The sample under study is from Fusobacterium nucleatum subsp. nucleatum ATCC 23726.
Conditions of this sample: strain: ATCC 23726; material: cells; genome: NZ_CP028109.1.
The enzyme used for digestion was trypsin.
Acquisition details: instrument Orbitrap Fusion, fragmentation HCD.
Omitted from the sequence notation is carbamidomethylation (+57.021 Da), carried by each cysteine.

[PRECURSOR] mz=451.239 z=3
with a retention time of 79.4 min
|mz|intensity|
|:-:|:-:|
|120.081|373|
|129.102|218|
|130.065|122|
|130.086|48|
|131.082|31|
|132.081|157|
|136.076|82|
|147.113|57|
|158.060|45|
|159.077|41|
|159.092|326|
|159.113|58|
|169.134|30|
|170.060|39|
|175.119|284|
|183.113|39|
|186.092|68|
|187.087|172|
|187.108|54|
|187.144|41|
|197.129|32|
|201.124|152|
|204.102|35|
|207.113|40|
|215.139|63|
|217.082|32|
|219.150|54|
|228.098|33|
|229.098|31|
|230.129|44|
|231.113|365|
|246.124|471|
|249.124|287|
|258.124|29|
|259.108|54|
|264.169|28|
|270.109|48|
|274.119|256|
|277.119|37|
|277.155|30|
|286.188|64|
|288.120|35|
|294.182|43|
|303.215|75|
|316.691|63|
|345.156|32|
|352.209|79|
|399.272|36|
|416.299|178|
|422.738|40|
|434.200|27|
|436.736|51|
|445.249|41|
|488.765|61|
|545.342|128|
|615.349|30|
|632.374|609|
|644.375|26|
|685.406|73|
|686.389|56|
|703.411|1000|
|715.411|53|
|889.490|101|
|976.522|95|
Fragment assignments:
| m/z | ion |
|---|---|
| 175.119 | y1 |
| 303.215 | y2 |
| 416.299 | y3 |
| 545.342 | y4 |
| 632.374 | y5 |
| 316.691 | y5(2+) |
| 703.411 | y6 |
| 352.209 | y6(2+) |
| 889.490 | y7 |
| 445.249 | y7(2+) |
| 976.522 | y8 |
| 488.765 | y8(2+) |
| 277.119 | b2 |
| 286.188 | y2-NH3 |
| 399.272 | y3-NH3 |
| 264.169 | y4-H2O(2+) |
| 615.349 | y5-NH3 |
| 685.406 | y6-H2O |
| 686.389 | y6-NH3 |
| 436.736 | y7-NH3(2+) |
| 259.108 | b2-H2O |
| 249.124 | a2 |
| 131.082 | int(AS-CO) |
| 159.077 | int(AS) |
| 159.113 | int(VS-CO) |
| 187.108 | int(VS) |
| 217.082 | int(SE) |
| 230.129 | int(WA-CO) |
| 246.124 | int(SW-CO) |
| 258.124 | int(WA) |
| 270.109 | int(ASE-H2O) |
| 274.119 | int(SW) |
| 288.120 | int(ASE) |
| 345.156 | int(SWA) |
| 120.081 | immonium F |
| 159.092 | immonium W |
Best candidate: EFVSWASEIKR
Confidence: 0.99
Also possible: none
Modifications: none
Elemental formula: C62H94N16O18
Calculated monoisotopic mass: 1350.6932 Da
Share of listed intensity explained: 71%
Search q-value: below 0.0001
Species: Fusobacterium nucleatum